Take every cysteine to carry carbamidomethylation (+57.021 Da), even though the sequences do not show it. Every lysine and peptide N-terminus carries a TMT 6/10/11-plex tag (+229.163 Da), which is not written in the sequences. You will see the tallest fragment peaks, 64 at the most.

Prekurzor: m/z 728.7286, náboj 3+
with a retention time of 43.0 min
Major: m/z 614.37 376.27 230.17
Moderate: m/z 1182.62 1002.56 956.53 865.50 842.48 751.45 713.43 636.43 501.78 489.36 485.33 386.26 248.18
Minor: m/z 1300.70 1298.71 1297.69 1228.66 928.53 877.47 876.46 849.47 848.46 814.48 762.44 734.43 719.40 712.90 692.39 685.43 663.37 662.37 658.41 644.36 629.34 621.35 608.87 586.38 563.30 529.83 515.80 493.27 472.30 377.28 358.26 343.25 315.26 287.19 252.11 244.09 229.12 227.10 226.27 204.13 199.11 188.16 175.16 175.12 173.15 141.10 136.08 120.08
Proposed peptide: GVVEVENPEHNDFLK
Probability correct: 99%
Formula: C92[13C]8H156N22[15N]2O30
Precursor error: +0.5 ppm
Protein's organism: Homo sapiens
Termini: one end was not made by the enzyme
Order not shown by the fragments: V5-E6, P8-E9
Peak labels: 120.08 is imm(F), 199.11 is int PE-CO, 227.10 is int PE, 229.12 is int VE, 230.17 is tag ion, 244.09 is int EN, 252.11 is int HN, 287.19 is b1, 358.26 is a2, 376.27 is y1, 386.26 is b2, 485.33 is b3, 489.36 is y2, 493.27 is y6-NH3²⁺, 501.78 is y6²⁺, 586.38 is a4, 614.37 is b4, 636.43 is y3, 734.43 is y4-NH3, 751.45 is y4, 814.48 is a6, 842.48 is b6, 848.46 is y5-NH3, 865.50 is y5, 928.53 is a7, 956.53 is b7, 1002.56 is y6, 1182.62 is b9, 1228.66 is y8

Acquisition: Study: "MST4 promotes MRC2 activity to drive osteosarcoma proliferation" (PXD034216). The sample was obtained from Homo sapiens. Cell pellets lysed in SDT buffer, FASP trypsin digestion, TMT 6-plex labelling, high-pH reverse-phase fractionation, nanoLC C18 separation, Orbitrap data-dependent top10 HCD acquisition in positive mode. Recorded for this sample: strain: SaOS-2; material: osteosarcoma cells; tmt mix: MST4 overexpression and empty vector control, three replicates each. Digestion enzyme: trypsin. Measured on Orbitrap Fusion (HCD).